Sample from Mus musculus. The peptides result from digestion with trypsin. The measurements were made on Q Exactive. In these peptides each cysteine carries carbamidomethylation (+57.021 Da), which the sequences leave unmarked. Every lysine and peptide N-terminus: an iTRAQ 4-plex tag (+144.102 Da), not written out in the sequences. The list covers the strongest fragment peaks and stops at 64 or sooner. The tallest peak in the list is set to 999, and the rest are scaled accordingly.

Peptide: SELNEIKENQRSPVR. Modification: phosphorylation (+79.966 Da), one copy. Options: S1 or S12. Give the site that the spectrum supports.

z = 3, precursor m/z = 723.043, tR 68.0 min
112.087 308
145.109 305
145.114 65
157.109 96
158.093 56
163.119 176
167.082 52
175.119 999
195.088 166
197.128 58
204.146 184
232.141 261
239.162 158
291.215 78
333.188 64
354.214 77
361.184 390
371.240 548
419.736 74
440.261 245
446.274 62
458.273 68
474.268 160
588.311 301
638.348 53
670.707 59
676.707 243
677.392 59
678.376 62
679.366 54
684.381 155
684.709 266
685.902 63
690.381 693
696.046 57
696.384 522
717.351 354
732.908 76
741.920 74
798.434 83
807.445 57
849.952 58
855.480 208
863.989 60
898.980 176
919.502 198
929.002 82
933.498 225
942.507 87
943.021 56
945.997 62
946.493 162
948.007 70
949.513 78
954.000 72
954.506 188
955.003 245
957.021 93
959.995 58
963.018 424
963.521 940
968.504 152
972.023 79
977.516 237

Assigned site S12: SELNEIKENQRS(ph)PVR. Looking at b2 at 361.184, b4 at 588.311 and b5 at 717.351, the match is with S12, not with S1.

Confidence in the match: 0.99
Peak labels: 175.119 y1 | 371.240 y3 | 232.141 b1 | 361.184 b2 | 474.268 b3 | 588.311 b4 | 717.351 b5 | 157.109 y1-H2O | 158.093 y1-NH3 | 354.214 y3-NH3 | 440.261 y4-H3PO4 | 419.736 y7-H3PO4++ | 798.434 y12-H3PO4++ | 919.502 y14-H3PO4++ | 849.952 b12-H3PO4++ | 948.007 b14-H3PO4++ | 204.146 a1 | 333.188 a2 | 446.274 a3 | 690.381 precursor-H3PO4+++ | 197.128 int PV | 112.087 imm. R-NH3 | 145.109 tag ion